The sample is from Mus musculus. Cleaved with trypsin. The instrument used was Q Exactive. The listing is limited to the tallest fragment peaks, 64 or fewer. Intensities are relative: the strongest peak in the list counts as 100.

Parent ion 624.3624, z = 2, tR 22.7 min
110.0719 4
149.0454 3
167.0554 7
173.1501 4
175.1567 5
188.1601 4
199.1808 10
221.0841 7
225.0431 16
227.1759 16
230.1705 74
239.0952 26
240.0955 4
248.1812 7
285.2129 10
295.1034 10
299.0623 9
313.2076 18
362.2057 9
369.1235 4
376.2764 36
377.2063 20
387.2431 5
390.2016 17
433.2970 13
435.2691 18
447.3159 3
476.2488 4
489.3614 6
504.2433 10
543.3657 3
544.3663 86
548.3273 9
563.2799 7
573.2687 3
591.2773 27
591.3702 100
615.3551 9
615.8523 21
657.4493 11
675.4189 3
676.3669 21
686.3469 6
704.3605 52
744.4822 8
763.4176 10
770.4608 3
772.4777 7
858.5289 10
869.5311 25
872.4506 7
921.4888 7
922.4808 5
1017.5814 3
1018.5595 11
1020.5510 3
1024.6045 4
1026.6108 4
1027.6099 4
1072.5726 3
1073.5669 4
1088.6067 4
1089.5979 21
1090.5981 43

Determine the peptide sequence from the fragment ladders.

A neutral mass of 1246.710 Da follows from the precursor at m/z 624.3624 with charge 2+.

Beginning at water plus a proton (19.018), read the y ions from the C-terminus:
y1 376.2764: +357.2586 = K(+229.16)
y2 447.3159: +71.0395 = A
y3 544.3663: +97.0504 = P
y4 657.4493: +113.0830 = L/I
y5 744.4822: +87.0329 = S
y6 858.5289: +114.0467 = N
End of the y ladder to MH+: 389.19 = C(+57.02) with the terminal +229.16

b series read N-terminus first; origin at a proton (1.007):
b1 390.2016: +389.1943 = C(+57.02) with the terminal +229.16
b2 504.2433: +114.0417 = N
b3 591.2773: +87.0340 = S
b4 704.3605: +113.0832 = L/I
b6 872.4506: +168.0901 = perhaps A + P (order unknown)
Whole peptide (MH+, less water) minus the last b ion: 357.26 = K(+229.16)

[+229.1629]-C[+57.0215]NSLPAK[+229.1629] is the matched peptide, and its calculated mass is 1246.711 Da. Caveat: nothing in these steps tells L from I.

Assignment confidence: 0.99
Labelled peaks:
230.1705 → intact tag
362.2057 → a1
376.2764 → y1
390.2016 → b1
447.3159 → y2
476.2488 → a2
504.2433 → b2
544.3663 → y3
563.2799 → a3
573.2687 → b3-H2O
591.2773 → b3
615.3551 → precursor-H2O²⁺
615.8523 → precursor-NH3²⁺
657.4493 → y4
676.3669 → a4
686.3469 → b4-H2O
704.3605 → b4
744.4822 → y5
858.5289 → y6
872.4506 → b6